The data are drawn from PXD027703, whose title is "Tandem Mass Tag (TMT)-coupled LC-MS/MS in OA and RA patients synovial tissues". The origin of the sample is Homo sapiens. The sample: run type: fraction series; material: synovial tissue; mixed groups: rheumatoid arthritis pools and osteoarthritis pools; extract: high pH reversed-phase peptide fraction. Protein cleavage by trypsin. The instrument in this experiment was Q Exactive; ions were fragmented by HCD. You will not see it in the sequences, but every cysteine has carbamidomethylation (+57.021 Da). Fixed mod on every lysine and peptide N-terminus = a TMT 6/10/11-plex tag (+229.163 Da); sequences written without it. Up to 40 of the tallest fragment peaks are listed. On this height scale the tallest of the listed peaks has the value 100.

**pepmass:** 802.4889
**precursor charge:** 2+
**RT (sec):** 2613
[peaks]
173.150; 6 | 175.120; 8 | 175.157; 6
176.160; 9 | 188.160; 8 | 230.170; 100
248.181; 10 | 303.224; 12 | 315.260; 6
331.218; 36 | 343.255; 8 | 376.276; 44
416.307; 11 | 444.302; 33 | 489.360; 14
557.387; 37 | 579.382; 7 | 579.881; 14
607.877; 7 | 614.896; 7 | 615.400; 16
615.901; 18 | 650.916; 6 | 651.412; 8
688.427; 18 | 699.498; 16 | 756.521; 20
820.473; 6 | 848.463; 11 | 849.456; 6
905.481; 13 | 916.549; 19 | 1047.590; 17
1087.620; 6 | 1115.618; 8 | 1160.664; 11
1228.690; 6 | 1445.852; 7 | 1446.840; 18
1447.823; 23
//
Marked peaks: 230.170 = whole tag, 303.224 = a1+, 331.218 = b1+, 376.276 = y1+, 416.307 = a2+, 444.302 = b2+, 489.360 = y2+, 557.387 = b3+, 688.427 = b4+, 699.498 = y4+, 756.521 = y5+, 848.463 = b5+, 905.481 = b6+, 916.549 = y6+, 1047.590 = y7+, 1087.620 = a8+, 1115.618 = b8+
Assignment: TILMCGPLIK (firm, 99%)
Mods: only the fixed ones
Formula: C67[13C]8H132N14[15N]2O17S2
Bond coverage: 8 of 9
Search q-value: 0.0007
Source protein: Proline-, glutamic acid- and leucine-rich protein 1 (PELP1, Q8IZL8)
Location: 532-541
Organism: Homo sapiens
Observed mass: 1602.963 Da
Residues whose order the peaks leave open: P7-L8